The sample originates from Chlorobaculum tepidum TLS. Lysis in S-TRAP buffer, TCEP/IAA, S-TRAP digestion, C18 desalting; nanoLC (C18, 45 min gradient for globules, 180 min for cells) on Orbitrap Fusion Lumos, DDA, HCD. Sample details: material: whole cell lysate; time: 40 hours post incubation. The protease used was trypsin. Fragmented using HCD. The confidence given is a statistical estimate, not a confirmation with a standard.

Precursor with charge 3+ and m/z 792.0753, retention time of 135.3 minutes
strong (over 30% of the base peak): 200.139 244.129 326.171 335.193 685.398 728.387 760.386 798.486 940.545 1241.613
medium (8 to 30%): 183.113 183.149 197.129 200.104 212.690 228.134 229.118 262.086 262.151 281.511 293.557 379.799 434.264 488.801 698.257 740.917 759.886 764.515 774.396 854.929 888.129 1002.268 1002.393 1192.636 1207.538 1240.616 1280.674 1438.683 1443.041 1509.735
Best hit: NLPVEIAQADMHDPIAVNEAVK 90%
Modified residues: none | Calculated monoisotopic mass: 2373.1998 Da | Share of listed intensity explained: 30% | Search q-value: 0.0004 | From protein: Dihydroflavonol 4-reductase family (CT1931, Q8KB60) | Protein's organism: Chlorobaculum tepidum
Fragment ions: {"a2": 200.139, "b2": 228.134, "internal PVE": 326.171, "y16 2+": 854.929, "y9": 940.545, "y11": 1192.636, "y13": 1438.683, "y14": 1509.735}